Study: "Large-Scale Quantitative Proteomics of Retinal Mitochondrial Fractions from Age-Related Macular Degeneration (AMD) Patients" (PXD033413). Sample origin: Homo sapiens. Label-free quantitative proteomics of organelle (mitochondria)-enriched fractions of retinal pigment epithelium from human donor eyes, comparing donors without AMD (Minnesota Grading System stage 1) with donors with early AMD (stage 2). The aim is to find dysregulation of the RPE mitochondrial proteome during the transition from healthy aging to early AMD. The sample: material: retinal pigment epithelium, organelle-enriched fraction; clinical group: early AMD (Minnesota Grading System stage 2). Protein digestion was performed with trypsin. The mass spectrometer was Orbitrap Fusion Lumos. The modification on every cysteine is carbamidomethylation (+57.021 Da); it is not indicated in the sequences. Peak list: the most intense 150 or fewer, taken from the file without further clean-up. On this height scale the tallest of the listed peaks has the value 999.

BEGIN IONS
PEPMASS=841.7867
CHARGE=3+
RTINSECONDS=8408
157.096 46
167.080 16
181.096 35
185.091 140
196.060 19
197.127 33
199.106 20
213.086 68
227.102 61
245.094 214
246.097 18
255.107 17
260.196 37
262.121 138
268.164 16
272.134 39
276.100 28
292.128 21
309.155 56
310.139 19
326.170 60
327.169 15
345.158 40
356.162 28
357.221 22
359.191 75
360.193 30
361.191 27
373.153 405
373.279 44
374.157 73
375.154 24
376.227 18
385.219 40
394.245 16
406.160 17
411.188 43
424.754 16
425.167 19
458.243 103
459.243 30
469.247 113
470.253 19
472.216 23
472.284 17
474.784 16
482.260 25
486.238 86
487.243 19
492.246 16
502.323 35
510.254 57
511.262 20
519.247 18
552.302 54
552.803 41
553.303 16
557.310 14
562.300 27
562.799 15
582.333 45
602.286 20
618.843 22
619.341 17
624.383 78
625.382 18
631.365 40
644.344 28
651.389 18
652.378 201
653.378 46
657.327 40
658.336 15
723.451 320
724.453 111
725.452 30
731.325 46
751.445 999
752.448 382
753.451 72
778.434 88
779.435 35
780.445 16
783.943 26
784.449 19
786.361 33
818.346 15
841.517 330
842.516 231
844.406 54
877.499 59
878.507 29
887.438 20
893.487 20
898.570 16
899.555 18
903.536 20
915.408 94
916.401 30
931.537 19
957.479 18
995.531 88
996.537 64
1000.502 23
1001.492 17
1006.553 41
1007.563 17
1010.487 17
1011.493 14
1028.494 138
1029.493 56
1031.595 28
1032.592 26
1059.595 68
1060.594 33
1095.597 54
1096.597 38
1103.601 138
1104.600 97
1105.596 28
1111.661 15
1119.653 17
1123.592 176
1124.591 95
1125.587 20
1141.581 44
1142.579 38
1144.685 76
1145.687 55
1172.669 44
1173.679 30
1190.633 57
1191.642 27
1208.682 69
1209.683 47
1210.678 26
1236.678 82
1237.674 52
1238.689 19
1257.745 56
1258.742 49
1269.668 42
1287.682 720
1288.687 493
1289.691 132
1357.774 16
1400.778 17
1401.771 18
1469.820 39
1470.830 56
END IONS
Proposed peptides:
- DRIPGIVPM(ox)QIPSPEVFEELIK, probability 99%
Chemical formula: C115H187N27O34S
Monoisotopic mass: 2522.3454 Da
Precursor mass error: -2.8 ppm
Matched intensity: 71%
Cleavages seen: 17 of 21
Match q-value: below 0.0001
Fragment assignments: {"157.096": "PS-28 internal", "167.080": "PS-18 internal", "185.091": "PS internal", "197.127": "VP internal", "199.106": "PE-28 internal", "227.102": "PE internal", "245.094": "PM(ox) internal", "246.097": "PM(ox) internal+i", "255.107": "b2-17", "260.196": "y2", "268.164": "IPG internal", "272.134": "b2", "276.100": "M(ox)Q internal", "326.170": "PEV internal", "357.221": "a3", "373.153": "PM(ox)Q internal", "373.279": "y3", "374.157": "PM(ox)Q internal+i", "376.227": "b7^2", "385.219": "b3", "406.160": "FEE internal", "411.188": "PSPE internal", "424.754": "b8^2", "486.238": "PM(ox)QI internal", "487.243": "PM(ox)QI internal+i", "502.323": "y4", "510.254": "PSPEV internal", "511.262": "PSPEV internal+i", "519.247": "FEEL internal", "552.302": "y9^2", "552.803": "y9^2+i", "553.303": "y9^2+2i", "562.300": "b10^2", "562.799": "b10^2+i", "618.843": "b11^2", "619.341": "b11^2+i", "624.383": "a6", "625.382": "a6+i", "631.365": "y5", "644.344": "y11^2", "652.378": "b6", "653.378": "b6+i", "657.327": "PSPEVF internal", "658.336": "PSPEVF internal+i", "723.451": "a7", "724.453": "a7+i", "725.452": "a7+2i", "731.325": "PEVFEE internal", "751.445": "b7", "752.448": "b7+i", "753.451": "b7+2i", "778.434": "y6", "779.435": "y6+i", "780.445": "y6+2i", "877.499": "y7", "878.507": "y7+i", "931.537": "b9-64", "995.531": "b9", "996.537": "b9+i", "1006.553": "y8", "1007.563": "y8+i", "1059.595": "b10-64", "1060.594": "b10-64+i", "1095.597": "a10", "1096.597": "a10+i", "1103.601": "y9", "1104.600": "y9+i", "1105.596": "y9+2i", "1123.592": "b10", "1124.591": "b10+i", "1125.587": "b10+2i", "1190.633": "y10", "1191.642": "y10+i", "1208.682": "a11", "1209.683": "a11+i", "1210.678": "a11+2i", "1236.678": "b11", "1237.674": "b11+i", "1269.668": "y11-18", "1287.682": "y11", "1288.687": "y11+i", "1289.691": "y11+2i", "1400.778": "y12", "1401.771": "y12+i"}